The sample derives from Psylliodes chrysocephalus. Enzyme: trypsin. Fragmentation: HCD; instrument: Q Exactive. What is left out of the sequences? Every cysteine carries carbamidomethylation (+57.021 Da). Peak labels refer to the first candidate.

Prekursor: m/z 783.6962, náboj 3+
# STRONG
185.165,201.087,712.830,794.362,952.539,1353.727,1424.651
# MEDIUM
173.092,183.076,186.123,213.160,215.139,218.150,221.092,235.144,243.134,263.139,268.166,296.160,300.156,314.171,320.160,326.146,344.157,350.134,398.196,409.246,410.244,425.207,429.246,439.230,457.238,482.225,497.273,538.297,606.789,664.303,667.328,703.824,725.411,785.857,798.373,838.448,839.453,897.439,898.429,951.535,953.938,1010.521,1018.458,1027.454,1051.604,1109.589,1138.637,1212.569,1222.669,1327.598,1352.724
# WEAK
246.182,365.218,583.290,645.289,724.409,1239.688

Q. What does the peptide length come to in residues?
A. Peptide length = 20 residues.

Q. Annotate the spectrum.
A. 712.830 y12++, 1424.651 y12, 201.087 b2, 794.362 y13++, 320.160 int(GYV), 243.134 int(LE), 296.160 b3-H2O, 173.092 a2, 664.303 y11++, 953.938 y16++, 221.092 int(GY), 183.076 b2-H2O, 350.134 int(EGY), 482.225 b5-H2O, 300.156 int(LEG), 314.171 b3, 235.144 int(YV-CO), 1212.569 y10, 606.789 y10++, 1327.598 y11, 218.150 y2, 186.123 int(GK), 703.824 y12-H2O++, 215.139 int(LE-CO), 425.207 b4-H2O, 1018.458 y17++, 263.139 int(YV), 1027.454 y8, 365.218 y3, 645.289 b6-H2O, 583.290 y5

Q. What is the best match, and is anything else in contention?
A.
- EALEGYVYPN[Deamidated]GKEWESMFAK (confidence 0.99)

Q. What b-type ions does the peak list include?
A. b2 and b3.

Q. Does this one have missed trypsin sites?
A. No cut occurred after K12, so the count is 1.

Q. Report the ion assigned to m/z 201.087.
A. For m/z 201.087, the assignment is b2: the first 2 residues (EA), charge 1+.